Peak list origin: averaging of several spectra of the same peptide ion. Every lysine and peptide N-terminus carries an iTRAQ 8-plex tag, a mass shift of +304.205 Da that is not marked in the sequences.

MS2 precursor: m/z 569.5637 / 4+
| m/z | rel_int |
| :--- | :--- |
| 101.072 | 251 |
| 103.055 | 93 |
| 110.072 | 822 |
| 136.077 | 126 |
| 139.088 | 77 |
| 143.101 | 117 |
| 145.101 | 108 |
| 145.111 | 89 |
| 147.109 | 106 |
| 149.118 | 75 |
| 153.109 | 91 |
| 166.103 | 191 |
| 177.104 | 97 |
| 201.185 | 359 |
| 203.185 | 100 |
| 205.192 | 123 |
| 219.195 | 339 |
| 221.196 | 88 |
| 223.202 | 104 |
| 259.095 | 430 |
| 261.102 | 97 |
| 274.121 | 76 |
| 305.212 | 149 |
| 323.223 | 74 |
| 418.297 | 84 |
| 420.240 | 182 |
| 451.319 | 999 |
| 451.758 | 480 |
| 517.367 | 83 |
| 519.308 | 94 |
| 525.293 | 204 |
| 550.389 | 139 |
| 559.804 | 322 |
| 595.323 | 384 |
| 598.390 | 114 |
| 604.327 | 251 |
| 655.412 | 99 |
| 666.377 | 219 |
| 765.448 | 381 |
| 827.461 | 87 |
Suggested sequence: DVFVHFSAIQGN[Deamidated]GFK, probability 0.99
Modified residues: deamidation on N12; Elemental formula: C92[13C]14H159N25[15N]2O28; Theoretical neutral mass: 2274.2258 Da; Organism: Escherichia coli; Order not fixed by the main ion series: S7-A8, I9-Q10, G11-N12
Peak annotations: 101.072 -> immonium Q, 110.072 -> immonium H, 305.212 -> tag ion, 420.240 -> b1, 451.319 -> y1, 451.758 -> b5^2, 519.308 -> b2, 525.293 -> b6^2, 559.804 -> b7-H2O^2, 595.323 -> b8-H2O^2, 598.390 -> y2, 604.327 -> b8^2, 655.412 -> y3, 666.377 -> b3, 765.448 -> b4, 827.461 -> y5

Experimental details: The sample is from Escherichia coli. The spectra were recorded with HCD fragmentation.